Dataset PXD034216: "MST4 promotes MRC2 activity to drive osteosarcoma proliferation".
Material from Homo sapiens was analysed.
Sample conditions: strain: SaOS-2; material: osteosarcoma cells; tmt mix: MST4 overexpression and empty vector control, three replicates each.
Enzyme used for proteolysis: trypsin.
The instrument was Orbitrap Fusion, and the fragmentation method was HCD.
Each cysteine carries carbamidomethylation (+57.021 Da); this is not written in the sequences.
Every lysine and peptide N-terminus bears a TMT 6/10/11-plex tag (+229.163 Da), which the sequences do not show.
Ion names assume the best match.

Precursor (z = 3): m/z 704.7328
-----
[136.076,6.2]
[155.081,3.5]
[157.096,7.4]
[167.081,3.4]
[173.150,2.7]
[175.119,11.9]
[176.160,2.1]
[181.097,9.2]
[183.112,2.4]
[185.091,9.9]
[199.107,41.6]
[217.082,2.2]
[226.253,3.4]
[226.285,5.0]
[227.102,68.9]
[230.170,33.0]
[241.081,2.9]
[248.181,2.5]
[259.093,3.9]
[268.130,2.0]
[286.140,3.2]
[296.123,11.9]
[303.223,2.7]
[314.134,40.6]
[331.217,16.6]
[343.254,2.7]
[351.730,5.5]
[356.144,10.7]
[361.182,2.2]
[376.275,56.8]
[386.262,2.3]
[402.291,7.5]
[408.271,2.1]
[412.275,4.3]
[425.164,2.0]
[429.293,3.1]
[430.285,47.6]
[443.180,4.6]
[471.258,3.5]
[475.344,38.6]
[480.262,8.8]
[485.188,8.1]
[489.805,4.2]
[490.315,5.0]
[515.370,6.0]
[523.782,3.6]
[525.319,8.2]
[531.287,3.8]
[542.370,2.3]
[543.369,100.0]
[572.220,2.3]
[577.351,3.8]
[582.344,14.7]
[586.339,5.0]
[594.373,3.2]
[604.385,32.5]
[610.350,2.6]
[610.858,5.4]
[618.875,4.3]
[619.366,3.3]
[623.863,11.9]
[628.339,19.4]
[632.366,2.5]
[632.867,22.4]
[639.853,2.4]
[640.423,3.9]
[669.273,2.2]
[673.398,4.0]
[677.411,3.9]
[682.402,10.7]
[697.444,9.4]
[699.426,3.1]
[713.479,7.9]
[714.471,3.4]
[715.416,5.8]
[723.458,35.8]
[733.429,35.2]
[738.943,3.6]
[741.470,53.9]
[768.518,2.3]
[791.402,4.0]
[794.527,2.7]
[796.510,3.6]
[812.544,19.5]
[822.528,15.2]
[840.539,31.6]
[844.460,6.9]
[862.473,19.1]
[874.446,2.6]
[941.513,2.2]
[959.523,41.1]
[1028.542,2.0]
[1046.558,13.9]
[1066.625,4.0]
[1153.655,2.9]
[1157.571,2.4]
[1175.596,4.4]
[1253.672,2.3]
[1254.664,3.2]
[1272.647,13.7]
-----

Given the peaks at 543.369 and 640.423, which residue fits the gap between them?
The step is 97.054; proline (P) has residue mass 97.053 and matches it.

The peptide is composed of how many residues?
Residue count: 15.

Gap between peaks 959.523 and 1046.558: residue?
Observed 87.035, residue mass 87.032, matched to serine (S).

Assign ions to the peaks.
543.369 b3+, 227.102 int(PE), 376.275 y1+, 741.470 b5+, 430.285 b2+, 199.107 int(PT), 959.523 y6+, 314.134 int(PES), 475.344 y2+, 723.458 b5-H2O+, 733.429 y4+, 230.170 intact tag, 604.385 y3+, 840.539 b6+, 812.544 a6+, 862.473 y5+, 331.217 b1+, 822.528 b6-H2O+, 1046.558 y7+, 1272.647 y9+, 296.123 int(PES-H2O), 356.144 int(PEE), 185.091 int(SP), 181.097 int(PT-H2O), 480.262 y6++, 485.188 int(PEEE), 713.479 a5+, 402.291 a2+, 157.096 int(SP-CO), 844.460 y5-H2O+, 515.370 a3+, 715.416 y4-H2O+, 443.180 int(ESPE), 1175.596 y8+, 412.275 b2-H2O+, 1066.625 b8+, 259.093 int(EE), 640.423 b4+, 523.782 y7++, 471.258 y6-H2O++, 167.081 int(SP-H2O), 1153.655 b9+, 241.081 int(EE-H2O), 303.223 a1+, 669.273 int(PESPEE), 941.513 y6-H2O+, 217.082 int(ES), 1028.542 y7-H2O+

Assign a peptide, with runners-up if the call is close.
TVLPTVPESPEEEVK
How sure: very strong

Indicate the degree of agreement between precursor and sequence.
Since the calculated m/z is 704.7329, the error works out to -0.1 ppm.

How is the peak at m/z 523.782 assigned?
The ion at m/z 523.782 is y7++, corresponding to the last 7 residues (SPEEEVK), charge 2+.

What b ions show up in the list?
b1, b2, b3, b4, b5, b6, b8 and b9.